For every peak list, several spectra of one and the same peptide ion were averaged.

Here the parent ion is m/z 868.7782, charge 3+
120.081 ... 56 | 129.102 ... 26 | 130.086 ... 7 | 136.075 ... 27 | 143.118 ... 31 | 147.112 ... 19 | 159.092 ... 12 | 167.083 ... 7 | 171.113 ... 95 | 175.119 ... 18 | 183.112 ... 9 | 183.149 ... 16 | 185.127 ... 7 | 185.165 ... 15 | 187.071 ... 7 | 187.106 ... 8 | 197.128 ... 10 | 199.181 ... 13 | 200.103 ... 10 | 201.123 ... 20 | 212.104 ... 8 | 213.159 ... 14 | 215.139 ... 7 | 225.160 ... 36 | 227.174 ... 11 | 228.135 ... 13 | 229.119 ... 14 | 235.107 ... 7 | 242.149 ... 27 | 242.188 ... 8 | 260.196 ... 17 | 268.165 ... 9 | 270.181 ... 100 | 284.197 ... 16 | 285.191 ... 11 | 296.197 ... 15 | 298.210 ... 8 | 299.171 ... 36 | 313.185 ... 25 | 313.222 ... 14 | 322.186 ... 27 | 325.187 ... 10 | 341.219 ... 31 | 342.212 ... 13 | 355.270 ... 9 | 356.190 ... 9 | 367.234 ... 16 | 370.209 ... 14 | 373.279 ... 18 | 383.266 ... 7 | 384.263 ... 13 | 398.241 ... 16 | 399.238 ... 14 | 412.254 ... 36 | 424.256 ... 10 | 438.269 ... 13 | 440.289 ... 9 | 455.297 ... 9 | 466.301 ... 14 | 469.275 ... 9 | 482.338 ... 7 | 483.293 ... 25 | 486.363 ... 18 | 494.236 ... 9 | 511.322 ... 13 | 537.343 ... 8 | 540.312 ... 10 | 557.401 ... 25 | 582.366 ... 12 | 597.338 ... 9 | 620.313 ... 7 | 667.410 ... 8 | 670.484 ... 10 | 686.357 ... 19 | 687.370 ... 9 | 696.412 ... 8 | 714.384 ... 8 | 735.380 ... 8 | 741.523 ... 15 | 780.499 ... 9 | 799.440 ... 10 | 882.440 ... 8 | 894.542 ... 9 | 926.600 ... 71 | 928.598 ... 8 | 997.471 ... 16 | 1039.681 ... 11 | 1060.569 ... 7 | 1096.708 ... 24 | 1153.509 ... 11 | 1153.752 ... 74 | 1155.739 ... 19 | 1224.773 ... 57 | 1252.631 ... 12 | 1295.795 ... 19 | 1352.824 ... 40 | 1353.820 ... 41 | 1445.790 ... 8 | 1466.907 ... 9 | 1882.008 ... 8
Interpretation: IIAC[Carbamidomethyl]DLLPMDPIVGVDFLQGDFR
Match confidence: very likely, 90%
Molecular formula: C118H186N28O34S2
Calculated mass: 2603.3128 Da
Bond coverage: 11 of 22
Protein match: Ribosomal RNA large subunit methyltransferase E (rlmE, P0C0R7)
Position in protein: 79-101
Protein's organism: Escherichia coli
Stretches of unproven order: C4-L6, P8-I12, V13-V15, L18-Q19, G20-D21
Annotated peaks: 120.08: immonium F, 175.12: y1, 199.18: a2, 227.17: b2, 298.21: b3, 322.19: y2, 494.24: y4, 686.36: b6, 687.37: b6 M+1, 735.38: y6, 799.44: b7, 882.44: y7, 997.47: y8, 1252.63: y11

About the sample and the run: Derived from Escherichia coli. Acquired with HCD fragmentation.